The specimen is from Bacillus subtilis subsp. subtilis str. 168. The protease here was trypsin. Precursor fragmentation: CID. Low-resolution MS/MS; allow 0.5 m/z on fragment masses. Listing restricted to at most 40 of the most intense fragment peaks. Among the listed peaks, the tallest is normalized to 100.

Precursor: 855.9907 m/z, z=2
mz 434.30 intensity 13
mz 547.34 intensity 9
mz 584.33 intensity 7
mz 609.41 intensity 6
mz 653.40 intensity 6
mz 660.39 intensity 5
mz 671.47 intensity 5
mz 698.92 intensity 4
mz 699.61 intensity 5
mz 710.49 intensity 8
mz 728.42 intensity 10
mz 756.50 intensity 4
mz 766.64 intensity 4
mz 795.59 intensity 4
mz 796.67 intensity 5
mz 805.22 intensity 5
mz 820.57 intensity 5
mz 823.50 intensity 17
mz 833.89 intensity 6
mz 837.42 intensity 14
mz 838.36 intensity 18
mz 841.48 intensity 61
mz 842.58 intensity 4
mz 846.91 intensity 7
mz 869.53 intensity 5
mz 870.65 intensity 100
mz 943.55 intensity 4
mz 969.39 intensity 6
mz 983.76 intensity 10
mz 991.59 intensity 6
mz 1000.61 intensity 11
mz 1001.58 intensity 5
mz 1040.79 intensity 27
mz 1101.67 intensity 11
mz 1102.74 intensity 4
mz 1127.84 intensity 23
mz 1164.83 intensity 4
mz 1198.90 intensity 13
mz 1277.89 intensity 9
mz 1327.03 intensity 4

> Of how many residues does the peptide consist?
It has 18 residues.

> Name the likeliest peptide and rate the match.
AIAEGAASGIPLLIGTTR
Probability: 99%

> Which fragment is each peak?
434.30: y4 | 547.34: y5 | 584.33: b7 | 653.40: b8-H2O | 660.39: y6 | 671.47: b8 | 710.49: b9-H2O | 728.42: b9 | 756.50: y7-NH3 | 820.57: y17^2 | 823.50: b10-H2O | 841.48: b10 | 842.58: b10 M+1 | 870.65: y8 | 983.76: y9 | 1040.79: y10 | 1127.84: y11 | 1164.83: b13 | 1198.90: y12 | 1277.89: b14 | 1327.03: y14

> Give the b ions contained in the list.
b7, b8, b9, b10, b13 and b14.